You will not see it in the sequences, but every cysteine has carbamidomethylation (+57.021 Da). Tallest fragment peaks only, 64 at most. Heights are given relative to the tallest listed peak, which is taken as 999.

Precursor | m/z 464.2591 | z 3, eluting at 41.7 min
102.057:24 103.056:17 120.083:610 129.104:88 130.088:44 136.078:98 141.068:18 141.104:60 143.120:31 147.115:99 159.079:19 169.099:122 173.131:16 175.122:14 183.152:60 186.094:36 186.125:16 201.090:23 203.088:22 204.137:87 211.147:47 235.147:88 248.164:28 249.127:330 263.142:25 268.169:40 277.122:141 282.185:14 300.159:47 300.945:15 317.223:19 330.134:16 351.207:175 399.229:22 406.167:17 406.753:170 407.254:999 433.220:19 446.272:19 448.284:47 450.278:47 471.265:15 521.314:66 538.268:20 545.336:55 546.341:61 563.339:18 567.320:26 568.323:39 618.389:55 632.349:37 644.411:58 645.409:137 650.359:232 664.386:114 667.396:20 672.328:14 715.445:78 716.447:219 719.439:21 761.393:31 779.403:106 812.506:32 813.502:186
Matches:
- ADDKELTGLSLTK, probability 0.90
Formula: C59H103N15O23
Monoisotopic mass: 1389.7351 Da
Mass error: +14.6 ppm
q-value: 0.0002
Protein: S41 family peptidase (RAK27_17835, A0AAW9JUJ5)
Residues: 166-178
Organism: Carnobacterium maltaromaticum
Measured neutral mass: 1389.755 Da
Order not shown by the fragments: A1-D3, K4-L6, G8-L9, S10-L11
Ion assignments: 102.057 imm E, 129.104 y1-18, 130.088 y1-17, 147.115 y1, 159.079 a2, 248.164 y2, 448.284 y4, 545.336 y10^2, 618.389 y6, 672.328 b6, 719.439 y7
Likely co-fragmented peptide: FEEAVFGK (2+, m/z 463.74): 204.137 y2, 277.122 b2, 351.207 y3, 406.167 b3, 450.278 y4, 521.314 y5, 650.359 y6, 779.403 y7

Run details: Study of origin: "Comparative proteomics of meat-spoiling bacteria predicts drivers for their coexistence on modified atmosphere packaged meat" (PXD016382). The sample: material: bacterial cells; medium: meat simulation medium; time: exponential growth phase. Enzyme: trypsin. Mass spectrometer: Q Exactive HF-X. Fragmentation method: HCD.